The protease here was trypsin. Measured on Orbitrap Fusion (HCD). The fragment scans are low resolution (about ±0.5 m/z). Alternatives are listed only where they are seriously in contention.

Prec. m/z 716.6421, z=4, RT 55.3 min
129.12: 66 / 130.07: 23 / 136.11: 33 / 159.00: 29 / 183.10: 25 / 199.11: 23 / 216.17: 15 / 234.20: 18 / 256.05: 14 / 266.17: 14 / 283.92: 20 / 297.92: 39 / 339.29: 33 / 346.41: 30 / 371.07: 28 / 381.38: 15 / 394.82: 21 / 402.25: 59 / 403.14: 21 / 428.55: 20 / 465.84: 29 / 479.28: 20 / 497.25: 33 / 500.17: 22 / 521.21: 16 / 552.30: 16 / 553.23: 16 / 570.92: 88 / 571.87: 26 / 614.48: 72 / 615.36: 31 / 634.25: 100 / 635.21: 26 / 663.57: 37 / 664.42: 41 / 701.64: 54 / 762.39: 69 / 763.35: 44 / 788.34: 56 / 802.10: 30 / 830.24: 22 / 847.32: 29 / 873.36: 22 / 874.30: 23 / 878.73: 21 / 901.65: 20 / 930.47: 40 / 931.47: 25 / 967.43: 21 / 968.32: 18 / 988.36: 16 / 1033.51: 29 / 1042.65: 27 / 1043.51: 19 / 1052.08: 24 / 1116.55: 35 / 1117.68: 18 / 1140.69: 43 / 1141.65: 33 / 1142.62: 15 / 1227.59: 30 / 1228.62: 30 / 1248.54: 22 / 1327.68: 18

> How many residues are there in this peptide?
A total of 28 residues.

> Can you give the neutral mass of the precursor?
Mass (neutral) 2862.539 Da, computed as (m/z − 1.00728) × 4.

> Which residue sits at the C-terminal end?
K, that is, lysine.

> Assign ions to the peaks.
y11²⁺ = 570.92; y12²⁺ = 614.48; b8 = 762.39; y1-H2O = 129.12; y4 = 402.25; y20³⁺ = 701.64; b8+i = 763.35; y11 = 1140.69; y9 or b10 = 930.47; b6²⁺ = 297.92; Y immonium = 136.11; y11+i = 1141.65; b5 = 497.25; b7²⁺ = 346.41; y12 = 1227.59; y15²⁺ = 802.10; b10²⁺ or y9²⁺ = 465.84; b2 = 159.00; y20-H2O²⁺ = 1042.65; y18²⁺ or b19²⁺ = 967.43; y4+i = 403.14; b5-H2O = 479.28; y10 = 1043.51; y2 = 234.20; y2-H2O = 216.17

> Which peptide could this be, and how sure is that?
ASKPLPPAPASDEYLVSPITGEKIPASK [0.99]

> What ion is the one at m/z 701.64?
m/z 701.64 is labelled y20³⁺, which refers to the last 20 residues (PASDEYLVSPITGEKIPASK), charge 3+.

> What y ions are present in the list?
y2, y4, y10, y11, y12, y15 and y20.

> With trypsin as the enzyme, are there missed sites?
No cut occurred after K23, so the count is 1.

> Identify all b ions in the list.
b2, b5, b6, b7 and b8.